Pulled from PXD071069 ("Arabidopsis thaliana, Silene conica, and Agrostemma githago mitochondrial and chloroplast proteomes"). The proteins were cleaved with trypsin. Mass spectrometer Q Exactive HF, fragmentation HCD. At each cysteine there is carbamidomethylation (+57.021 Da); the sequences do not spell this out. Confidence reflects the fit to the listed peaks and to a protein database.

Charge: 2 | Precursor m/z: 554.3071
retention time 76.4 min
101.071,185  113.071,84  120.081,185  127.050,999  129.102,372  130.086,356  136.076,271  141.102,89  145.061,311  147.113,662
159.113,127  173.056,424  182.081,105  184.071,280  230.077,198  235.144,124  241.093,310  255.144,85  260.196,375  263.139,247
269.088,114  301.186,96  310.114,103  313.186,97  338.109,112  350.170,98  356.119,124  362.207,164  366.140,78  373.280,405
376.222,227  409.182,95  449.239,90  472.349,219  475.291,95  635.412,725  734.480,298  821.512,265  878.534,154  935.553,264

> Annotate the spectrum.
- 147.113: y1+
- 260.196: y2+
- 373.280: y3+
- 472.349: y4+
- 635.412: y5+
- 734.480: y6+
- 821.512: y7+
- 878.534: y8+
- 935.553: y9+
- 173.056: b2+
- 230.077: b3+
- 129.102: y1-H2O+
- 130.086: y1-NH3+
- 269.088: b4-H2O+
- 356.119: b5-H2O+
- 145.061: a2+
- 235.144: internal-VY-CO
- 263.139: internal-VY
- 350.170: internal-SVY
- 362.207: internal-VYV
- 376.222: internal-YVL
- 449.239: internal-SVYV
- 475.291: internal-VYVL
- 136.076: immonium Y

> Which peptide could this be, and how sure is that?
#1 GDGGSVYVLIK - very high, 99%

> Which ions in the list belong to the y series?
y1, y2, y3, y4, y5, y6, y7, y8 and y9.

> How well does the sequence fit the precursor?
By calculation the m/z is 554.3059, which means an error of +2.2 ppm.